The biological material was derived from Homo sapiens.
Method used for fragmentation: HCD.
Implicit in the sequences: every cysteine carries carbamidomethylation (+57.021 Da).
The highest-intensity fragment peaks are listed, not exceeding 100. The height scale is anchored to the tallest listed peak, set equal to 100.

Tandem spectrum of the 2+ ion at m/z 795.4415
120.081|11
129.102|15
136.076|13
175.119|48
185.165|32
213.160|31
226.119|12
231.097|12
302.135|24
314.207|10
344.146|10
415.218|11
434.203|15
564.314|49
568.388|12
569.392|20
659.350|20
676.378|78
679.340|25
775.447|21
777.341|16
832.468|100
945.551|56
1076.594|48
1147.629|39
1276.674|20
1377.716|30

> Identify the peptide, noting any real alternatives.
VLTEAMLGVPQLYR
Estimated probability: 99%

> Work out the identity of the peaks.
175.119 [y_1]; 676.378 [y_5]; 775.447 [y_6]; 832.468 [y_7]; 945.551 [y_8]; 1076.594 [y_9]; 1147.629 [y_10]; 1276.674 [y_11]; 1377.716 [y_12]; 213.160 [b_2]; 314.207 [b_3]; 659.350 [y_5-17]; 185.165 [a_2]; 226.119 [int(PQ)]; 231.097 [int(TE)]; 302.135 [int(TEA)]; 415.218 [int(LTEA)]; 136.076 [imm(Y)]

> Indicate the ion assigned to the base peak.
The ion y_7 accounts for m/z 832.468: the last 7 residues (GVPQLYR), charge 1+.

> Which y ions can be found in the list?
y1, y5, y6, y7, y8, y9, y10, y11 and y12.

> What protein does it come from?
Solute carrier family 66 member 2 (SLC66A2, Q8N2U9), residues 179 to 192.

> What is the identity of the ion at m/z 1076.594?
m/z 1076.594, ion y_9, the last 9 residues (MLGVPQLYR), charge 1+.